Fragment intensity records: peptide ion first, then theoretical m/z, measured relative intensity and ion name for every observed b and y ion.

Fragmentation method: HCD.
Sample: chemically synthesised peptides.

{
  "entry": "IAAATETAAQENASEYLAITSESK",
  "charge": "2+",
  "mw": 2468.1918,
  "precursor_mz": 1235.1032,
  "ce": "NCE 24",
  "peak_list": {"147.113": [1, "y1"], "185.128": [3, "b2"], "234.145": [12, "y2"], "256.166": [6, "b3"], "327.203": [5, "b4"], "363.187": [6, "y3"], "428.250": [6, "b5"], "450.219": [26, "y4"], "551.267": [100, "y5"], "557.293": [12, "b6"], "658.341": [15, "b7"], "664.351": [35, "y6"], "729.378": [23, "b8"], "735.388": [44, "y7"], "800.415": [20, "b9"], "848.472": [20, "y8"], "928.473": [17, "b10"], "956.960": [1, "y18^2"], "1011.536": [23, "y9"], "1021.482": [1, "y19^2"], "1057.516": [14, "b11"], "1072.005": [4, "y20^2"], "1107.524": [2, "y21^2"], "1140.578": [10, "y10"], "1143.043": [3, "y22^2"], "1171.559": [6, "b12"], "1227.610": [28, "y11"], "1242.596": [13, "b13"], "1298.647": [17, "y12"], "1329.628": [1, "b14"], "1412.690": [31, "y13"], "1458.671": [4, "b15"], "1541.733": [39, "y14"], "1621.734": [6, "b16"], "1669.792": [32, "y15"], "1734.818": [6, "b17"], "1740.829": [44, "y16"], "1805.855": [5, "b18"], "1811.866": [19, "y17"], "1912.913": [16, "y18"], "1918.939": [6, "b19"]}
}

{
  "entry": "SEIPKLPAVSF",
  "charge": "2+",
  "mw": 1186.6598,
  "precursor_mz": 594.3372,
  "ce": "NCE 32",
  "peak_list": {"166.086": [75, "y1"], "217.082": [100, "b2"], "253.118": [99, "y2"], "330.166": [10, "b3"], "352.187": [3, "y3"], "383.229": [4, "b7^2"], "427.219": [3, "b4"], "429.758": [5, "y8^2"], "468.282": [2, "b9^2"], "486.300": [1, "y9^2"], "520.277": [38, "y5"], "555.314": [3, "b5"], "633.361": [8, "y6"], "668.398": [18, "b6"], "761.456": [4, "y7"], "765.451": [1, "b7"], "836.488": [24, "b8"], "858.508": [67, "y8"], "935.556": [19, "b9"], "971.592": [5, "y9"], "1022.588": [3, "b10"]}
}

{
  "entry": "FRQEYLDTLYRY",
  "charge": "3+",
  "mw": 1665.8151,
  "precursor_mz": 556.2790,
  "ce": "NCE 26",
  "peak_list": {"182.081": [41, "y1"], "281.143": [4, "b4^2"], "304.177": [5, "b2"], "338.182": [12, "y2"], "358.192": [9, "y5^2"], "362.674": [17, "b5^2"], "419.216": [11, "b6^2"], "432.235": [6, "b3"], "476.730": [11, "b7^2"], "501.246": [100, "y3"], "527.254": [17, "b8^2"], "561.278": [45, "b4"], "614.330": [45, "y4"], "715.377": [57, "y5"], "724.341": [99, "b5"], "743.378": [6, "b11^2"], "830.404": [96, "y6"], "837.425": [32, "b6"], "943.488": [12, "y7"], "952.452": [26, "b7"], "1053.500": [13, "b8"]}
}

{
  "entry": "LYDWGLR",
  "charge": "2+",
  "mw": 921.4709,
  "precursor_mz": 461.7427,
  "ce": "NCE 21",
  "peak_list": {"175.119": [2, "y1"], "277.155": [27, "b2"], "345.224": [10, "y3"], "392.182": [10, "b3"], "405.201": [3, "y6^2"], "531.304": [19, "y4"], "646.331": [100, "y5"], "809.394": [24, "y6"]}
}

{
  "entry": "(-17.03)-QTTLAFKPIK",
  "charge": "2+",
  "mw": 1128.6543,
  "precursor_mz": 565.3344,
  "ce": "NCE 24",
  "peak_list": {"147.113": [52, "y1"], "260.197": [6, "y2"], "314.135": [13, "b3"], "352.229": [10, "y6^2"], "357.250": [62, "y3"], "408.771": [25, "y7^2"], "427.219": [86, "b4"], "459.295": [20, "y8^2"], "485.345": [54, "y4"], "498.256": [100, "b5"], "632.413": [100, "y5"], "645.324": [24, "b6"], "703.450": [99, "y6"], "773.419": [3, "b7"], "816.534": [8, "y7"], "870.472": [5, "b8"], "983.556": [30, "b9"]}
}

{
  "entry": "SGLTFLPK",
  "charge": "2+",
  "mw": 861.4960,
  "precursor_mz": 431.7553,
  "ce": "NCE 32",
  "peak_list": {"145.061": [12, "b2"], "147.113": [9, "y1"], "244.166": [100, "y2"], "258.145": [5, "b3"], "357.250": [14, "y3"], "359.193": [3, "b4"], "504.318": [14, "y4"], "605.366": [33, "y5"], "718.450": [7, "y6"], "775.471": [7, "y7"]}
}

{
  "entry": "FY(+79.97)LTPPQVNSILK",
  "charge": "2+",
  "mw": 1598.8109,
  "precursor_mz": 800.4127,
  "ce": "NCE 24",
  "peak_list": {"147.113": [1, "y1"], "260.197": [1, "y2"], "391.105": [19, "b2"], "498.298": [5, "y9^2"], "504.189": [22, "b3"], "574.356": [2, "y5"], "605.237": [57, "b4"], "673.424": [2, "y6"], "702.290": [1, "b5"], "898.536": [7, "y8"], "995.588": [100, "y9"], "1026.470": [1, "b8"], "1096.636": [13, "y10"], "1209.720": [8, "y11"], "1453.713": [1, "b12"]}
}

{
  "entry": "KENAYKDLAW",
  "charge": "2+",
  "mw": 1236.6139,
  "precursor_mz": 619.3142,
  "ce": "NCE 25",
  "peak_list": {"205.097": [85, "y1"], "258.145": [6, "b2"], "276.134": [53, "y2"], "372.188": [7, "b3"], "389.218": [6, "y3"], "425.209": [9, "b7^2"], "443.225": [16, "b4"], "481.751": [15, "b8^2"], "517.269": [100, "b9^2"], "606.288": [40, "b5"], "632.340": [14, "y5"], "734.383": [16, "b6"], "795.404": [21, "y6"], "849.410": [18, "b7"], "866.441": [11, "y7"], "962.494": [53, "b8"], "980.484": [37, "y8"], "1033.531": [93, "b9"], "1109.526": [45, "y9"]}
}

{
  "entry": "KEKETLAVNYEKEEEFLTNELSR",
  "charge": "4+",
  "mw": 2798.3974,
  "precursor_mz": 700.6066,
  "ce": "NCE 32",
  "peak_list": {"175.119": [14, "y1"], "258.145": [6, "b2"], "262.151": [19, "y2"], "309.664": [3, "y5^2"], "360.188": [8, "y6^2"], "365.211": [2, "b6^2"], "375.235": [34, "y3"], "386.240": [3, "b3"], "400.729": [7, "b7^2"], "416.730": [2, "y7^2"], "450.263": [7, "b8^2"], "504.278": [29, "y4"], "507.285": [4, "b9^2"], "515.282": [3, "b4"], "588.817": [3, "b10^2"], "607.635": [5, "b15^3"], "616.330": [5, "b5"], "618.321": [65, "y5"], "653.338": [3, "b11^2"], "656.658": [2, "b16^3"], "717.385": [2, "b12^2"], "719.368": [100, "y6"], "728.035": [2, "b18^3"], "728.699": [1, "y18^3"], "729.414": [8, "b6"], "747.875": [4, "y12^2"], "781.907": [3, "b13^2"], "800.451": [19, "b7"], "812.397": [3, "y13^2"], "832.452": [21, "y7"], "846.428": [8, "b14^2"], "893.928": [5, "y14^2"], "899.520": [12, "b8"], "910.949": [31, "b15^2"], "950.950": [9, "y15^2"], "979.521": [7, "y8"], "984.483": [29, "b16^2"], "1000.484": [3, "y16^2"], "1013.563": [4, "b9"], "1036.003": [2, "y17^2"], "1041.026": [6, "b17^2"], "1091.549": [2, "b18^2"], "1092.545": [2, "y18^2"], "1108.563": [2, "y9"], "1176.626": [2, "b10"], "1237.606": [2, "y10"], "1305.668": [2, "b11"], "1366.649": [1, "y11"]}
}

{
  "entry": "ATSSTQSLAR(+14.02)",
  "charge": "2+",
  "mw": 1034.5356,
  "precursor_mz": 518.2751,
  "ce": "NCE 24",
  "peak_list": {"173.092": [39, "b2"], "189.135": [13, "y1"], "260.172": [11, "y2"], "345.201": [14, "y6^2"], "347.156": [4, "b4"], "373.256": [10, "y3"], "388.717": [3, "y7^2"], "432.233": [20, "y8^2"], "448.204": [3, "b5"], "460.288": [36, "y4"], "482.757": [24, "y9^2"], "588.346": [37, "y5"], "689.394": [53, "y6"], "776.426": [57, "y7"], "863.458": [100, "y8"]}
}

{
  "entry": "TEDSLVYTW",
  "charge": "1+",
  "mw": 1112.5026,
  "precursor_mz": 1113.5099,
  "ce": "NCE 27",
  "peak_list": {"205.097": [19, "y1"], "231.098": [14, "b2"], "306.145": [39, "y2"], "346.124": [52, "b3"], "433.157": [42, "b4"], "469.208": [19, "y3"], "546.241": [100, "b5"], "568.277": [9, "y4"], "645.309": [89, "b6"], "808.372": [32, "b7"], "909.420": [28, "b8"]}
}

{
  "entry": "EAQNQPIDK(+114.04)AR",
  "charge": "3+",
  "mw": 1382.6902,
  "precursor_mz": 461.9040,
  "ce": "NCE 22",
  "peak_list": {"175.119": [2, "y1"], "201.087": [3, "b2"], "244.651": [3, "y3^2"], "246.156": [7, "y2"], "302.164": [17, "y4^2"], "329.146": [1, "b3"], "358.706": [5, "y5^2"], "407.233": [100, "y6^2"], "443.188": [2, "b4"], "471.262": [8, "y7^2"], "488.294": [6, "y3"], "528.283": [23, "y8^2"], "571.247": [11, "b5"], "592.313": [9, "y9^2"], "603.321": [48, "y4"], "627.831": [5, "y10^2"], "668.300": [3, "b6"], "716.405": [8, "y5"], "813.458": [31, "y6"]}
}

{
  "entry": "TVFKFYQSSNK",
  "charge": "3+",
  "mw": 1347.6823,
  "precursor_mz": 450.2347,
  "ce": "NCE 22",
  "peak_list": {"201.123": [16, "b2"], "348.192": [1, "b3"], "435.220": [6, "y4"], "501.256": [5, "y8^2"], "563.278": [2, "y5"], "574.790": [100, "y9^2"], "624.325": [7, "y10^2"], "726.342": [3, "y6"], "873.410": [10, "y7"]}
}